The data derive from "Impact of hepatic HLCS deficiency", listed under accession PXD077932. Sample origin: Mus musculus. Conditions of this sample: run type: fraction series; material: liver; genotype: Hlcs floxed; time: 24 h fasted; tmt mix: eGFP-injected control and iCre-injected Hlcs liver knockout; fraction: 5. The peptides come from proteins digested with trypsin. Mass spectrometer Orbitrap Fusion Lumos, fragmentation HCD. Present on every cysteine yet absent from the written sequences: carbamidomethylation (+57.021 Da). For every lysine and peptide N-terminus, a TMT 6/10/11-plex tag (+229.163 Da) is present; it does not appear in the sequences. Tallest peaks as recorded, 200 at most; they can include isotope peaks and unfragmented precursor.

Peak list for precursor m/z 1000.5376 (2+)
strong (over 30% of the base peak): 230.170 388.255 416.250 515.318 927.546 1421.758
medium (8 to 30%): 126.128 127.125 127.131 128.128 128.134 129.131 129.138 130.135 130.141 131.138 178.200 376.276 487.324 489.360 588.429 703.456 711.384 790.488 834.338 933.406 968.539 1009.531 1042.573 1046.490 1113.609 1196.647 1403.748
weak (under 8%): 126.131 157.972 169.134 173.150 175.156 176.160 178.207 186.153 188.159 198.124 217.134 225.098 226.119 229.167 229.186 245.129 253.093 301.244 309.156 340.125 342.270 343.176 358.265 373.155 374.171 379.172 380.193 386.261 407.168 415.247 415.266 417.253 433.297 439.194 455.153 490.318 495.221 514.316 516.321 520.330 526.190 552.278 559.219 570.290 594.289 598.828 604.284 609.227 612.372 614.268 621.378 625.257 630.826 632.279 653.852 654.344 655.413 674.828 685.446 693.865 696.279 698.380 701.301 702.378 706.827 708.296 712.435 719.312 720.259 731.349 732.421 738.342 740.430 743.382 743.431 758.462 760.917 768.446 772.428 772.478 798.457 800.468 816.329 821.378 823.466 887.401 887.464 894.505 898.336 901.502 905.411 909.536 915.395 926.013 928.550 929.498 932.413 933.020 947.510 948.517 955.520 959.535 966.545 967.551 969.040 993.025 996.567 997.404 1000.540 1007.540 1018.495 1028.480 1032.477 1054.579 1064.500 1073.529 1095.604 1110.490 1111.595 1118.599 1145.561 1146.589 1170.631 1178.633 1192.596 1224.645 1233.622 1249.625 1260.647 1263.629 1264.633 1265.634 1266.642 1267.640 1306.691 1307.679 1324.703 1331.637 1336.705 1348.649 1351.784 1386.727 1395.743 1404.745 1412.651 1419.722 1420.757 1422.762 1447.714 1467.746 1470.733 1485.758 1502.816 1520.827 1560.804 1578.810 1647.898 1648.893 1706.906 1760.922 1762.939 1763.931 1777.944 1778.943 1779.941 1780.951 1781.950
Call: WVPQM[Oxidation]ADHSDVLK [very strong, 99%]
Molecular formula: C84[13C]8H144N20[15N]2O25S
Precursor mass error: +0.2 ppm
Explained intensity: 74%
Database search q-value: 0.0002
Protein match: Hydroxymethylglutaryl-CoA lyase, mitochondrial (Hmgcl, P38060)
Residues: 81-93
Protein's organism: Mus musculus
Measured neutral mass: 1999.061 Da
Matched peaks: reporter 126.128, reporter 126.131, reporter 127.125, reporter 127.131, reporter 128.128, reporter 128.134, reporter 129.131, reporter 129.138, reporter 130.135, reporter 130.141, reporter 131.138, int PQ-CO 198.124, int HS 225.098, int PQ 226.119, whole tag 230.170, int DH 253.093, int DHS 340.125, y1-H2O+ 358.265, int PQM[Oxidation] 373.155, y1+ 376.276, a1+ 388.255, b1+ 416.250, b1+ isotope 417.253, int HSDV 439.194, int DHSD 455.153, a2+ 487.324, y2+ 489.360, b2+ 515.318, b2+ isotope 516.321, int PQM[Oxidation]AD 559.219, y3+ 588.429, y9-CH4SO++ 598.828, b3+ 612.372, y9++ 630.826, y4-H2O+ 685.446, int PQM[Oxidation]ADH 696.279, y4+ 703.456, b10++ 706.827, y11-CH4SO++ 711.384, a4+ 712.435, b4+ 740.430, y11++ 743.382, y5-H2O+ 772.478, y5+ 790.488, b5-CH4SO+ 823.466, b5+ 887.464, b6-CH4SO+ 894.505, y6-H2O+ 909.536, y6+ 927.546, y6+ isotope 928.550, p-CH4SO++ 968.539, p-CH4SO++ isotope 969.040, p++ 1000.540, b7-CH4SO+ 1009.531, y7+ 1042.573, b7+ 1073.529, y8-H2O+ 1095.604, y8+ 1113.609, b8-CH4SO+ 1146.589, y9-CH4SO+ 1196.647, b9-CH4SO+ 1233.622, y9+ 1260.647, y10-CH4SO+ 1324.703, b10-CH4SO+ 1348.649, b10+ 1412.651, y11-CH4SO+ 1421.758, y11-CH4SO+ isotope 1422.762, b11-CH4SO+ 1447.714, y11-H2O+ 1467.746, y11+ 1485.758, y12-CH4SO+ 1520.827, b12-CH4SO+ 1560.804